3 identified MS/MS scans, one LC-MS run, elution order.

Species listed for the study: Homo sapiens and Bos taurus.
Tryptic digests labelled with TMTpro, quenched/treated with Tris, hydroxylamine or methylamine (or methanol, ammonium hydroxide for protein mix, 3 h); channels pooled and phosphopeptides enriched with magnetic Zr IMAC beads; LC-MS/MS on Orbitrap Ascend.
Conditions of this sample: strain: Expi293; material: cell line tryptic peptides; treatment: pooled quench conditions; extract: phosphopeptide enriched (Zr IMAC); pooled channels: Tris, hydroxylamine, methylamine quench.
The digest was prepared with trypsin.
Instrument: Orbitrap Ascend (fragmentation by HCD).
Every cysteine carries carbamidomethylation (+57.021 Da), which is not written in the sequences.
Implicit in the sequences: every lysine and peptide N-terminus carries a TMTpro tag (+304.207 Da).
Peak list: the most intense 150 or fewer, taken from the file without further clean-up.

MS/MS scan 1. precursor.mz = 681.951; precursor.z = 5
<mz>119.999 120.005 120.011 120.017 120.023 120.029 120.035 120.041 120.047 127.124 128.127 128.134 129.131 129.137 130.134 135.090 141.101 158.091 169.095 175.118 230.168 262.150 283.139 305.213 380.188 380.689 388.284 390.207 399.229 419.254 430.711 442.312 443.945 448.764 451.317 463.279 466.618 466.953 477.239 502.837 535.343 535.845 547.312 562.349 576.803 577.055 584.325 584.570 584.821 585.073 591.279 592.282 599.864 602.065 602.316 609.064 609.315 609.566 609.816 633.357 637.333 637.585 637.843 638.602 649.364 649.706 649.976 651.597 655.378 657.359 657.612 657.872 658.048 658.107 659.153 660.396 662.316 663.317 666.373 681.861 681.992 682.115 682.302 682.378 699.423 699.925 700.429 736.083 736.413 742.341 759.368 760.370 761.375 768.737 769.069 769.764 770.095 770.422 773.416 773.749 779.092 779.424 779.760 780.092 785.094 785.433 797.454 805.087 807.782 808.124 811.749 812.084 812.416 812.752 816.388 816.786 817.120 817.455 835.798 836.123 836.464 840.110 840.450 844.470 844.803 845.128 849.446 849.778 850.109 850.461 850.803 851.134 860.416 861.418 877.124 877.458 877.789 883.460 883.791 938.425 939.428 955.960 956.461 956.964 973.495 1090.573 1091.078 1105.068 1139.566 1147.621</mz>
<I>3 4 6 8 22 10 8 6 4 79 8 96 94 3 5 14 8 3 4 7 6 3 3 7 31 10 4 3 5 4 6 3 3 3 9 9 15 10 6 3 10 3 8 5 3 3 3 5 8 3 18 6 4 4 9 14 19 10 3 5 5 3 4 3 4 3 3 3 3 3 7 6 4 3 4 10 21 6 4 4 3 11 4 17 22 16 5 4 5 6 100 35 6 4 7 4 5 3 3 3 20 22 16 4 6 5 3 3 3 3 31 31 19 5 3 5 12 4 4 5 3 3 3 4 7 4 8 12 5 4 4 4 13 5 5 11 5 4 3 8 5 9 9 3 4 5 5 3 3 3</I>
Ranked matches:
  NQIHVKS(ph)PPREGSQGELTPANSQSR (prob. 0.98)
Elemental formula: C128[13C]14H236N41[15N]4O49P; Monoisotopic mass: 3404.7447 Da
Annotation: 127.124 is reporter ion | 128.127 is reporter ion | 128.134 is reporter ion | 129.131 is reporter ion | 129.137 is reporter ion | 130.134 is reporter ion | 141.101 is int. PA-28 | 158.091 is y1-17 | 169.095 is int. PA | 175.118 is y1 | 262.150 is y2 | 283.139 is int. PAN | 305.213 is cleaved tag | 380.188 is y7^2 | 380.689 is y7^2 isotope | 390.207 is y3 | 399.229 is b4^2 | 419.254 is b1 | 430.711 is y8^2 | 448.764 is b5^2 | 477.239 is y4 | 547.312 is b2 | 591.279 is y5 | 592.282 is y5 isotope | 660.396 is b3 | 662.316 is y6 | 663.317 is y6 isotope | 699.423 is b7-98^2 | 699.925 is b7-98^2 isotope | 700.429 is b7-98^2 2nd isotope | 742.341 is y7-17 | 759.368 is y7 | 760.370 is y7 isotope | 761.375 is y7 2nd isotope | 768.737 is b15^3 | 769.069 is b15^3 isotope | 797.454 is b4 | 811.749 is b16^3 | 812.084 is b16^3 isotope | 812.416 is b16^3 2nd isotope | 812.752 is b16^3 3rd isotope | 849.446 is b17^3 | 849.778 is b17^3 isotope | 850.109 is b17^3 2nd isotope | 860.416 is y8 | 861.418 is y8 isotope | 955.960 is y18^2 | 956.461 is y18^2 isotope | 956.964 is y18^2 2nd isotope | 973.495 is y9

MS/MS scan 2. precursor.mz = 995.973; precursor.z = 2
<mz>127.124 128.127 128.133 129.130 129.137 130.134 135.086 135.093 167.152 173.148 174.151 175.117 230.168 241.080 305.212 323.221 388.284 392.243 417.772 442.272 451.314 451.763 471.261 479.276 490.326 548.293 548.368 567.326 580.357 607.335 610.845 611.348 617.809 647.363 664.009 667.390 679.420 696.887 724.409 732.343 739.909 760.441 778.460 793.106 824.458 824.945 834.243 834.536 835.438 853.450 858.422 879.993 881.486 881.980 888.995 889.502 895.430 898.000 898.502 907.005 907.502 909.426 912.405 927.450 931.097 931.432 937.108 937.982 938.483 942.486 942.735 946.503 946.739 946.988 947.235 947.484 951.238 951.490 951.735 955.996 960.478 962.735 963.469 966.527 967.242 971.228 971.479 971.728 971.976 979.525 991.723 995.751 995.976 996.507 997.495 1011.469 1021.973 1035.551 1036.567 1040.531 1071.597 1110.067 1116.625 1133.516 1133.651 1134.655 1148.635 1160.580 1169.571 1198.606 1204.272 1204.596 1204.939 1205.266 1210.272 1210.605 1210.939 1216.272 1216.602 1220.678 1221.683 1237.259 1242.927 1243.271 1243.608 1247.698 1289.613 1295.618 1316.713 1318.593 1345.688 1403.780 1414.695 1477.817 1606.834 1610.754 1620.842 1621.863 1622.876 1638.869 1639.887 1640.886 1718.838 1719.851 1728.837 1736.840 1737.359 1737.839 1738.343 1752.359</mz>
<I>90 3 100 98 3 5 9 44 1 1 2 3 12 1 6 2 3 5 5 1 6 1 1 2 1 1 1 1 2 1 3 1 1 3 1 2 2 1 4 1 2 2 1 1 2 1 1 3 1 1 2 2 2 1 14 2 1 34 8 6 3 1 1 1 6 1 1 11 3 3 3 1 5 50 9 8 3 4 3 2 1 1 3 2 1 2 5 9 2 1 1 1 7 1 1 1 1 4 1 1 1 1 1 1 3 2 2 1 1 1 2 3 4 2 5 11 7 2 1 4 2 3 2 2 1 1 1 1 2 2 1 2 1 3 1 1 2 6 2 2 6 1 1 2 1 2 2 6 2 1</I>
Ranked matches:
  SSS(ph)VLS(ph)LEGSEK (prob. 0.95)
Elemental formula: C66[13C]14H139N15[15N]4O34P2; Monoisotopic mass: 1989.9558 Da; Taxon: Homo sapiens
Annotation: 127.124 is reporter ion | 128.127 is reporter ion | 128.133 is reporter ion | 129.130 is reporter ion | 129.137 is reporter ion | 130.134 is reporter ion | 305.212 is cleaved tag | 392.243 is b1 | 451.314 is y1 | 479.276 is b2 | 548.293 is b3-98 | 580.357 is y2 | 647.363 is b4-98 | 667.390 is y3 | 724.409 is y4 | 760.441 is b5-98 | 835.438 is y5-18 | 853.450 is y5 | 858.422 is b5 | 927.450 is b6-98 | 946.988 is precursor-98^2 | 947.484 is precursor-98^2 isotope | 966.527 is y6 | 995.976 is precursor^2 | 1035.551 is y7-98 | 1040.531 is b7-98 | 1148.635 is y8-98 | 1169.571 is b8-98 | 1247.698 is y9-98 | 1345.688 is y9 | 1414.695 is y10-98

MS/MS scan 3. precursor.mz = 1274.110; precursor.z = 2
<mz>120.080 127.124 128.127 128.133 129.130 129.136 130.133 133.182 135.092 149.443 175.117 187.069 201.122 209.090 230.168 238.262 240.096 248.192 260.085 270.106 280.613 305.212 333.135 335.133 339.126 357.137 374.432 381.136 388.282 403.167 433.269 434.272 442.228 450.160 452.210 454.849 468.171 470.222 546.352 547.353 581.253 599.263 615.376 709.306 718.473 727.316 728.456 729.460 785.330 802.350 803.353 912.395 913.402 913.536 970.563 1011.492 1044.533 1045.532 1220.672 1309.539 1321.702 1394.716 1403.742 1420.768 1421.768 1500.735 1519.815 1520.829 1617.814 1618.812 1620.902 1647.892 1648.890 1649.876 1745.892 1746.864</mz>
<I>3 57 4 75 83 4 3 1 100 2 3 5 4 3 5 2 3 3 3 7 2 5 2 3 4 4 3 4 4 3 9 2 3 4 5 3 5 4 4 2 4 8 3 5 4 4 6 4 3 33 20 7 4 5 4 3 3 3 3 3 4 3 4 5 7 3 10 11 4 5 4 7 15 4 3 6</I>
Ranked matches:
  QLS(ph)LGQGSYTVVQPGDSLEQG (prob. 0.95)
Elemental formula: C100[13C]7H173N26[15N]2O41P; Monoisotopic mass: 2546.2226 Da; Taxon: Homo sapiens
Annotation: 127.124 is reporter ion | 128.127 is reporter ion | 128.133 is reporter ion | 129.130 is reporter ion | 129.136 is reporter ion | 130.133 is reporter ion | 187.069 is y2-17 | 201.122 is int. TV | 260.085 is int. GDS | 270.106 is int. PGD | 305.212 is cleaved tag | 333.135 is y3 | 357.137 is int. PGDS | 433.269 is b1 | 434.272 is b1 isotope | 470.222 is int. PGDSL | 546.352 is b2 | 547.353 is b2 isotope | 599.263 is int. PGDSLE | 615.376 is b3-98 | 728.456 is b4-98 | 729.460 is b4-98 isotope | 785.330 is y8-17 | 802.350 is y8 | 803.353 is y8 isotope | 912.395 is y9-18 | 913.402 is y9-18 isotope | 913.536 is b6-98 | 970.563 is b7-98 | 1011.492 is b6 | 1321.702 is b10-98 | 1420.768 is b11-98 | 1421.768 is b11-98 isotope | 1500.735 is b11-18 | 1519.815 is b12-98 | 1520.829 is b12-98 isotope | 1617.814 is b12 | 1618.812 is b12 isotope | 1647.892 is b13-98 | 1745.892 is b13